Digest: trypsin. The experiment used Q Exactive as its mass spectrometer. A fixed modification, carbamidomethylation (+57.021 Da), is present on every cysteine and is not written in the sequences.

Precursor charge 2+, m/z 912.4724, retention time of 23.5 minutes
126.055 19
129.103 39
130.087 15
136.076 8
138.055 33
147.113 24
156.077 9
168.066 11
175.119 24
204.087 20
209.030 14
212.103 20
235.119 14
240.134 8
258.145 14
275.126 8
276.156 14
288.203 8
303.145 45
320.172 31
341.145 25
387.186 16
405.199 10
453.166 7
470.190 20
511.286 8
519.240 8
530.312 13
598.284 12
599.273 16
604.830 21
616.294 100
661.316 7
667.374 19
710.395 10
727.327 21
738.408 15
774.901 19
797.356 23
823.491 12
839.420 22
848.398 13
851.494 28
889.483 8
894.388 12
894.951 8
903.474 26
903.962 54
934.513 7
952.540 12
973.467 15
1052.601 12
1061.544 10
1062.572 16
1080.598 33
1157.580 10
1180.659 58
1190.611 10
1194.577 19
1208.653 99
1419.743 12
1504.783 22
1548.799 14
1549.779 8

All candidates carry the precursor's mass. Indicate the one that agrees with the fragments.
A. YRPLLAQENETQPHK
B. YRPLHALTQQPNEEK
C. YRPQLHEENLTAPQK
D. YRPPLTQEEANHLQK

Answer: B
Matching the b and y ions to the spectrum gives 5 for A, 21 for B, 5 for C and 6 for D.

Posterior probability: 99%
Peaks accounted for: {"y1-H2O": 129.103, "y1-NH3": 130.087, "immonium Y": 136.076, "y1": 147.113, "int PN": 212.103, "y2-H2O": 258.145, "y2": 276.156, "b2-NH3": 303.145, "b2": 320.172, "int PNE": 341.145, "y3-H2O": 387.186, "y3": 405.199, "int PNEE": 470.190, "y4": 519.240, "b4": 530.312, "y5-H2O": 598.284, "y5-NH3": 599.273, "b10++": 604.830, "y5": 616.294, "b5": 667.374, "y6-NH3": 727.327, "b6": 738.408, "b13++": 774.901, "a7": 823.491, "b14++": 839.420, "b7": 851.494, "precursor-H2O++": 903.474, "precursor-NH3++": 903.962, "b8-H2O": 934.513, "b8": 952.540, "y8": 973.467, "a9": 1052.601, "b9-H2O": 1062.572, "b9": 1080.598, "y10": 1157.580, "a10": 1180.659, "b10": 1208.653, "b12": 1419.743, "y13": 1504.783, "b13": 1548.799}